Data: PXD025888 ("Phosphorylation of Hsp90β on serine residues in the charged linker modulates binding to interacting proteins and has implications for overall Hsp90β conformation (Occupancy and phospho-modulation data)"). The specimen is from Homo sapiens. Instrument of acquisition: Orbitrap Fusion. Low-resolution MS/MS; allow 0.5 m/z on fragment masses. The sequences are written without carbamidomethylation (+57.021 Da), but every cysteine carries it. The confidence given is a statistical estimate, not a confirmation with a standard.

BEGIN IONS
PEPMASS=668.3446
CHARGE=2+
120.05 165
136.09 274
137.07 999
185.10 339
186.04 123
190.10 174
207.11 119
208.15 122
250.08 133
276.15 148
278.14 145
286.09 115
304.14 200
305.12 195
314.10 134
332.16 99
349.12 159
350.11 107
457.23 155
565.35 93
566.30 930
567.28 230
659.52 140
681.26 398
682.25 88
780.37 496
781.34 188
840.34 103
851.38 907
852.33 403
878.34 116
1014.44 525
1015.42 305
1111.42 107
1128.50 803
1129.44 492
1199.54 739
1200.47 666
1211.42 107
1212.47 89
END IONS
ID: K[Label:13C(6)15N(2)]ANYAVDAYFR[Label:13C(6)15N(4)]
Assignment confidence: 99%
Modifications: a heavy SILAC label on K1 and a heavy SILAC label on R11 | Chemical formula: C49[13C]12H88N10[15N]6O17 | Monoisotopic mass: 1334.6738 Da | Precursor mass error: +0.6 ppm | Share of listed intensity explained: 77% | Backbone bonds with an ion: 9 of 10 | Precursor neutral mass: 1334.675 Da | Residues whose order the peaks leave open: A8-Y9
Ion assignments:
- 185.10: y1
- 332.16: y2
- 566.30: y4
- 681.26: y5
- 780.37: y6
- 851.38: y7
- 1014.44: y8
- 1128.50: y9
- 1199.54: y10
- 208.15: b2
- 314.10: y2-H2O
- 1111.42: y9-NH3
- 190.10: b2-H2O
- 304.14: b3-H2O
- 457.23: a4
- 659.52: prec-H2O(2+)
- 120.05: immonium F
- 136.09: immonium Y
- 567.28: y4 13C
- 682.25: y5 13C
- 781.34: y6 13C
- 852.33: y7 13C
- 1015.42: y8 13C
- 1129.44: y9 13C
- 1200.47: y10 13C